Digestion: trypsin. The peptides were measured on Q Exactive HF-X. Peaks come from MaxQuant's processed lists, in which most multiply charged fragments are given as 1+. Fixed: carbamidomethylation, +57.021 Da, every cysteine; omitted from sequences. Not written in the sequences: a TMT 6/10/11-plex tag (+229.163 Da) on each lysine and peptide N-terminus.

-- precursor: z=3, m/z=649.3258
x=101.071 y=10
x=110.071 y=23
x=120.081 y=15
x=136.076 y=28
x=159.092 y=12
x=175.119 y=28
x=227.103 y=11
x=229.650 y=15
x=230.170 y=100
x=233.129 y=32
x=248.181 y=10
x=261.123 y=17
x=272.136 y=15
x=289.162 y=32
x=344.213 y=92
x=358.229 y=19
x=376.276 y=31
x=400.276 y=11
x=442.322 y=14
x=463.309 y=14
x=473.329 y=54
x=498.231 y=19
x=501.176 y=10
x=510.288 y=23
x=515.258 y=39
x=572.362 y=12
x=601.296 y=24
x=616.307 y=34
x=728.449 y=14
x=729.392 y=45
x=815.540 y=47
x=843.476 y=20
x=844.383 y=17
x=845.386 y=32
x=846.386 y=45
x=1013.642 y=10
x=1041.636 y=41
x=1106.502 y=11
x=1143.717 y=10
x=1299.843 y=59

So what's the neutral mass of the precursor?
Subtract 1.00728 from the m/z and multiply the result by 3: 1944.956 Da.

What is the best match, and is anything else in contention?
NPCQDPYILTPENR
Match probability: 99%
Other contenders: none

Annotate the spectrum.
175.119 -> y1 | 289.162 -> y2 | 515.258 -> y4 | 616.307 -> y5 | 729.392 -> y6 | 344.213 -> b1 | 601.296 -> b3 | 844.383 -> b5 | 272.136 -> y2-17 | 498.231 -> y4-17 | 501.176 -> internal PCQD | 101.071 -> immonium Q | 136.076 -> immonium Y | 230.170 -> tag ion

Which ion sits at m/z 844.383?
At m/z 844.383: b5, corresponding to the first 5 residues (NPCQD), charge 1+.

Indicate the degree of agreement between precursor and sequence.
The calculated value is m/z 649.3262, and the resulting error is -0.6 ppm.

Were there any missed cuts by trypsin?
No missed sites.

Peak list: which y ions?
y1, y2, y4, y5 and y6.